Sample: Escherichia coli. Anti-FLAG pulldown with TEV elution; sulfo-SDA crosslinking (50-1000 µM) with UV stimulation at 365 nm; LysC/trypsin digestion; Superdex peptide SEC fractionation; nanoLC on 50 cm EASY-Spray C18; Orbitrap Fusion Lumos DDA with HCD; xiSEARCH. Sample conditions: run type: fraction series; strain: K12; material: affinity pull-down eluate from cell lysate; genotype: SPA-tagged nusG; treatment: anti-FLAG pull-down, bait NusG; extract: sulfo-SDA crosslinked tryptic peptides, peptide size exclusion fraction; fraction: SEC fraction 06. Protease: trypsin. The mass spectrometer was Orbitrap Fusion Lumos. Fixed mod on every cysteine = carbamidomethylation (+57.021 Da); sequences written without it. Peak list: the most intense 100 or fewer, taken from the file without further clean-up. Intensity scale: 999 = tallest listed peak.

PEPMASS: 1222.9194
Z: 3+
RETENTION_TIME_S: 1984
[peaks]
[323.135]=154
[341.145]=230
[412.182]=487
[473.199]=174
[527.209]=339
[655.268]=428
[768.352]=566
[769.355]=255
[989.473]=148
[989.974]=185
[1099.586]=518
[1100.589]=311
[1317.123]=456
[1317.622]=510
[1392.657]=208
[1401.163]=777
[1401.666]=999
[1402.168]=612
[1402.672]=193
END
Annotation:
- y10, 1099.586
- y17²⁺, 989.473
- b4, 341.145
- b5, 412.182
- b6, 527.209
- b7, 655.268
- b8, 768.352
- b4-H2O, 323.135
- b8 13C, 769.355
- y17²⁺ 13C, 989.974
- y10 13C, 1100.589
Proposed sequence: [Gln->pyro-Glu]-QATGADQLVPAPEAGATQPAEFHCHPSNTINALNR [about even]